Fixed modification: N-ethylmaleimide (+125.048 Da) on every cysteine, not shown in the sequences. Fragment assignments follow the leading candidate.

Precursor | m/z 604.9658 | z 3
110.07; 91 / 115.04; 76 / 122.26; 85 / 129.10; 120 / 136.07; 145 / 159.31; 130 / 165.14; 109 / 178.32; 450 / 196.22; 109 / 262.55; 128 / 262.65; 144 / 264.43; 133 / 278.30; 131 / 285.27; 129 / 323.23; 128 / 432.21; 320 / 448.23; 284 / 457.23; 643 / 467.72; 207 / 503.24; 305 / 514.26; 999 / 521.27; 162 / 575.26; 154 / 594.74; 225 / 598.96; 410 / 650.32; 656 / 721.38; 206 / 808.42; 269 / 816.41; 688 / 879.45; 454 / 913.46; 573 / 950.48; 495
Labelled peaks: 521.27 [y5]; 721.38 [y7]; 808.42 [y8]; 879.45 [y9]; 950.48 [y10]; 650.32 [y13(2+)]; 514.26 [b4]; 432.21 [b7(2+)]; 467.72 [b8(2+)]; 503.24 [b9(2+)]; 598.96 [precursor-H2O(3+)]; 110.07 [H immonium]
Proposed sequence: REIDPDHAASSLASTSR
P(correct): 90%
Mass error: -0.3 ppm
Explained intensity: 50%
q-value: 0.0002
Neutral mass: 1811.876 Da
Order not shown by the fragments: R1-D4, P5-H7, S11-L12, A13-R17

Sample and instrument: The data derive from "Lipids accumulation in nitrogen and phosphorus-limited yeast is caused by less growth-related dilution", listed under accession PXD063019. Species listed for the study: Yarrowia lipolytica and Rhodotorula toruloides. Conditions of this sample: strain: IFO0880; material: cells; method: label-free data-dependent acquisition, Orbitrap Fusion Lumos. For digestion, trypsin was used. Peptides were fragmented with HCD.